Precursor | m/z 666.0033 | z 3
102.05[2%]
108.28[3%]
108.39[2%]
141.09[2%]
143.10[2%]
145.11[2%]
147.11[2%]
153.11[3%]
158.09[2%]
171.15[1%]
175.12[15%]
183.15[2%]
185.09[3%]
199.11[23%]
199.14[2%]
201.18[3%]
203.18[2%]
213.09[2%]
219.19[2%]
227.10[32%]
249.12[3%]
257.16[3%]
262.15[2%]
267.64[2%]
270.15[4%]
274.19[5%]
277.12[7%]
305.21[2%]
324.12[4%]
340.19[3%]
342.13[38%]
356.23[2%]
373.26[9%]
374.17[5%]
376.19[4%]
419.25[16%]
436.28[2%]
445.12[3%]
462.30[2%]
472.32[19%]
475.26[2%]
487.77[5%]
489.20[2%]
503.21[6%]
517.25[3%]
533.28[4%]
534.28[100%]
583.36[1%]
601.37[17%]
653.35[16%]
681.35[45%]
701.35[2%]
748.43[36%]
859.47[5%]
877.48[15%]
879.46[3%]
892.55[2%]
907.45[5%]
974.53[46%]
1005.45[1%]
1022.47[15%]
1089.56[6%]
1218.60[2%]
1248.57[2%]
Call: [+304.2054]-NDFPEDPEFEVVVR
P(correct): 99%
Theoretical neutral mass: 1994.9892 Da
Precursor error: -0.6 ppm
Intensity explained: 92%
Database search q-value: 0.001
Protein match: Phosphatidylinositol 4-kinase type 2-alpha (Pi4k2a, Q99M64)
Order not shown by the fragments: none
Interpreted peaks: 102.05 [imm. E]; 158.09 [y1-NH3]; 171.15 [int(VV-CO)]; 175.12 [y1]; 185.09 [int(DP-CO)]; 199.11 [int(PE-CO)]; 199.14 [int(VV)]; 213.09 [int(DP)]; 227.10 [int(PE)]; 249.12 [int(EF-CO)]; 257.16 [y2-NH3]; 274.19 [y2]; 277.12 [int(EF)]; 305.21 [whole tag]; 324.12 [int(PED-H2O)]; 342.13 [int(PED)]; 356.23 [y3-NH3]; 373.26 [y3]; 374.17 [int(FPE)]; 376.19 [int(FEV)]; 419.25 [b1]; 472.32 [y4]; 475.26 [int(FEVV)]; 487.77 [y8^2]; 489.20 [int(DFPE)]; 503.21 [int(PEFE)]; 517.25 [b2-NH3]; 534.28 [b2]; 583.36 [y5-H2O]; 601.37 [y5]; 653.35 [a3]; 681.35 [b3]; 701.35 [int(PEFEVV)]; 748.43 [y6]; 859.47 [y7-H2O]; 877.48 [y7]; 879.46 [a5]; 907.45 [b5]; 974.53 [y8]; 1005.45 [b6-NH3]; 1022.47 [b6]; 1089.56 [y9]; 1218.60 [y10]; 1248.57 [b8]

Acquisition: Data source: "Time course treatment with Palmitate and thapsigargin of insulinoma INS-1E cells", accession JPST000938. The biological material was derived from Rattus rattus. Sample conditions: material: INS-1E insulinoma cells; strain: INS-1E. Digestion protease: trypsin. Acquisition details: instrument LTQ Orbitrap Velos, fragmentation HCD.